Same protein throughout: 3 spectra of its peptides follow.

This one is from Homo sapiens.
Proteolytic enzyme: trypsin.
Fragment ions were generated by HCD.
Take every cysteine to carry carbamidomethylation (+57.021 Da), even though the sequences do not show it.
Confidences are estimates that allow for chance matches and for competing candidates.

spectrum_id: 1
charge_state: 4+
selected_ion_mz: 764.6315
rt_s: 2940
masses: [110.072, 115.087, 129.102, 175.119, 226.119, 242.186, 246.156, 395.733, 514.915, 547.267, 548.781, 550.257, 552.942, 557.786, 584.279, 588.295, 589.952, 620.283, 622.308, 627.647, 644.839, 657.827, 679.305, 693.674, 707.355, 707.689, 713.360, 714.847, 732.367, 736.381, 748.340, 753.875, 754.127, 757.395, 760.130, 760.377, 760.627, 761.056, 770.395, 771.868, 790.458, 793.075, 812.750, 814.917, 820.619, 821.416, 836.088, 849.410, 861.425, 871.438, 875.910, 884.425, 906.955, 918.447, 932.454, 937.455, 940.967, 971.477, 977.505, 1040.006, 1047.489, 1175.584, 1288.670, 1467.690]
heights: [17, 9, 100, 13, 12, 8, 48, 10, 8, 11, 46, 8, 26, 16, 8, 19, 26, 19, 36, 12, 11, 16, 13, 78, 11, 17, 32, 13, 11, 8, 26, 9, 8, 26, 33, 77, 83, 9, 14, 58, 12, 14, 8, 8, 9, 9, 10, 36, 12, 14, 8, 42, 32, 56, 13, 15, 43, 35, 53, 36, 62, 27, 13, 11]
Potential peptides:
- RTYEEGLKHEANNPQLKEGLQNMEAR | 0.99
Peak labels:
175.119: y1
246.156: y2
620.283: y5
748.340: y6
861.425: y7
918.447: y8
1047.489: y9
1175.584: y10
588.295: y10 2+
1288.670: y11
644.839: y11 2+
757.395: y13 2+
871.438: y15 2+
906.955: y16 2+
971.477: y17 2+
1040.006: y18 2+
693.674: y18 3+
793.075: y21 3+
836.088: y22 3+
550.257: b4
679.305: b5
849.410: b7
977.505: b8
557.786: b9 2+
622.308: b10 2+
657.827: b11 2+
714.847: b12 2+
771.868: b13 2+
514.915: b13 3+
547.267: b14 3+
884.425: b15 2+
589.952: b15 3+
940.967: b16 2+
627.647: b16 3+
713.360: b18 3+
732.367: b19 3+
812.750: b21 3+
937.455: b24 3+
548.781: b9-H2O 2+
875.910: b15-NH3 2+
932.454: b16-NH3 2+
821.416: a7
760.130: p-H2O 4+
760.377: p-NH3 4+
226.119: int PQ
242.186: int LK
110.072: immonium H
760.627: p-NH3 4+ isotope

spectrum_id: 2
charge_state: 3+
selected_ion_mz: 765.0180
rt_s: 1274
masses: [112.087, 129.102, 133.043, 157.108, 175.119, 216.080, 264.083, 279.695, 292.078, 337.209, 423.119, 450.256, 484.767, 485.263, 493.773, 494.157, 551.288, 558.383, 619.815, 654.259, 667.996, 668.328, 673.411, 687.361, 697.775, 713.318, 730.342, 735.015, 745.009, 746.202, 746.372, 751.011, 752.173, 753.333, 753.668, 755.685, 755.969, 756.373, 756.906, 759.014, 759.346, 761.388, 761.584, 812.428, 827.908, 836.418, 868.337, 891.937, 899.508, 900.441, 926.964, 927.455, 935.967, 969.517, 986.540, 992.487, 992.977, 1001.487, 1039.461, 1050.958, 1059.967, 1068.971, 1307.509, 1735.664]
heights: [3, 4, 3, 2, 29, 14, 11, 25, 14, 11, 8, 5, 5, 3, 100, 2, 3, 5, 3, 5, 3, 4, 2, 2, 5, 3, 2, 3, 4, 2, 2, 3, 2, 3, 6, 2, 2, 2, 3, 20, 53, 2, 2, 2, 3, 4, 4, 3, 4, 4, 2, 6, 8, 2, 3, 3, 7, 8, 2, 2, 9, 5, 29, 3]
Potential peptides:
- CMMAQYNRHDSPEDVKRR | 0.99
Peak labels:
175.119: y1
558.383: y4
279.695: y4 2+
673.411: y5
337.209: y5 2+
899.508: y7
450.256: y7 2+
986.540: y8
493.773: y8 2+
551.288: y9 2+
619.815: y10 2+
836.418: y13 2+
900.441: y14 2+
935.967: y15 2+
1001.487: y16 2+
667.996: y16 3+
292.078: b2
423.119: b3
494.157: b4
1307.509: b10
654.259: b10 2+
697.775: b11 2+
1735.664: b14
868.337: b14 2+
1059.967: b17 2+
157.108: y1-H2O
969.517: y8-NH3
484.767: y8-H2O 2+
485.263: y8-NH3 2+
746.372: y12-NH3 2+
827.908: y13-NH3 2+
891.937: y14-NH3 2+
926.964: y15-H2O 2+
927.455: y15-NH3 2+
992.487: y16-H2O 2+
992.977: y16-NH3 2+
1050.958: b17-H2O 2+
133.043: a1
264.083: a2
759.014: p-H2O 3+
759.346: p-NH3 3+
112.087: immonium R-NH3
668.328: y16 3+ isotope

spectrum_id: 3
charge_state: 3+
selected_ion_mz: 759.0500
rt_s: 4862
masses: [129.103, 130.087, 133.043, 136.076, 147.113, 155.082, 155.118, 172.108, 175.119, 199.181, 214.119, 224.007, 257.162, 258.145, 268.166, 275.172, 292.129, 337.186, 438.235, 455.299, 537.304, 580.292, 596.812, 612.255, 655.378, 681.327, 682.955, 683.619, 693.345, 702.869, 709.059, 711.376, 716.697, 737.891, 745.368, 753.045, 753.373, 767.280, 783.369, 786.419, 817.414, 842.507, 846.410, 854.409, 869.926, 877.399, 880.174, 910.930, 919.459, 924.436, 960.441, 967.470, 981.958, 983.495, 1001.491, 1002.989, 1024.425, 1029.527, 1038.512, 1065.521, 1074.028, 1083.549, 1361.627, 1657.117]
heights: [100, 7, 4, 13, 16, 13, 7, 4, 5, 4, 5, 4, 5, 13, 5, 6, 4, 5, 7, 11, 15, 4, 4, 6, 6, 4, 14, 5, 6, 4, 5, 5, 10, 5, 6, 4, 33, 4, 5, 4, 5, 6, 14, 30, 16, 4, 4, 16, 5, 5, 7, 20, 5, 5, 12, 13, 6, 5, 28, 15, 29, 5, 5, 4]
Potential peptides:
- KAAALEAMKDYTKAMDVYQK | 0.90
Peak labels:
147.113: y1
275.172: y2
438.235: y3
537.304: y4
783.369: y6
854.409: y7
1083.549: y9
1361.627: y11
681.327: y11 2+
745.368: y12 2+
846.410: y14 2+
910.930: y15 2+
967.470: y16 2+
1002.989: y17 2+
1038.512: y18 2+
1074.028: y19 2+
455.299: b5
655.378: b7
786.419: b8
1029.527: b10
596.812: b11 2+
711.376: b13 2+
869.926: b16 2+
919.459: b17 2+
129.103: y1-H2O
130.087: y1-NH3
257.162: y2-H2O
258.145: y2-NH3
702.869: b13-NH3 2+
737.891: b14-H2O 2+
753.045: p-H2O 3+
753.373: p-NH3 3+
214.119: int AAA
292.129: int YQ
136.076: immonium Y

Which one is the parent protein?
Stress-induced-phosphoprotein 1 (STIP1, P31948).

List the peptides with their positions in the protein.
RTYEEGLKHEANNPQLKEGLQNMEAR (93-118), KAAALEAMKDYTKAMDVYQK (434-453), CMMAQYNRHDSPEDVKRR (471-488).

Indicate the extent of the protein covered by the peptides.
The sequence coverage is 64 of 543 residues, equal to 12%.